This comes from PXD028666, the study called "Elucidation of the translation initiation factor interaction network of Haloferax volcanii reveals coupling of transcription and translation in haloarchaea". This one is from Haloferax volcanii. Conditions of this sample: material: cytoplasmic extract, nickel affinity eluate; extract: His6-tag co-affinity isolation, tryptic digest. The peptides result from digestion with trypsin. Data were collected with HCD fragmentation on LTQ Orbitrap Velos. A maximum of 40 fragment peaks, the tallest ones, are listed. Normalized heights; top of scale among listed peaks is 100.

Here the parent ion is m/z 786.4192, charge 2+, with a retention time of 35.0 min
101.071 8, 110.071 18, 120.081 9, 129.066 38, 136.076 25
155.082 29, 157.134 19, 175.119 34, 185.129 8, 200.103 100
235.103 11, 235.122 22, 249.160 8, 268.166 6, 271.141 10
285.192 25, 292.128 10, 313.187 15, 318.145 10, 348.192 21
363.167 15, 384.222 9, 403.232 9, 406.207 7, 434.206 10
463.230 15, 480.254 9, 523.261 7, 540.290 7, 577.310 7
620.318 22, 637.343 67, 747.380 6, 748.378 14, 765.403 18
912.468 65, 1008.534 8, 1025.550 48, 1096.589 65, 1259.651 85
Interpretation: GAAIYALFQPHLDR
Reliability: 0.99
Chemical formula: C73H110N20O19 | Calculated monoisotopic mass: 1570.8256 Da | Bond coverage: 11 of 13 | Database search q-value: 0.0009 | From protein: Dihydrofolate reductase HdrA (hdrA, P15093) | Protein positions: 102-115 | Observed mass: 1570.824 Da
What each peak is: [(101.07, "a2"), (110.07, "immonium H"), (120.08, "immonium F"), (129.07, "b2"), (136.08, "immonium Y"), (157.13, "internal AI-CO"), (175.12, "y1"), (185.13, "internal AI"), (200.10, "b3"), (285.19, "a4"), (313.19, "b4"), (348.19, "internal AIY"), (403.23, "y3"), (463.23, "internal PHLD"), (523.26, "y4-NH3"), (540.29, "y4"), (620.32, "y5-NH3"), (637.34, "y5"), (748.38, "y6-NH3"), (765.40, "y6"), (912.47, "y7"), (1008.53, "y8-NH3"), (1025.55, "y8"), (1096.59, "y9"), (1259.65, "y10")]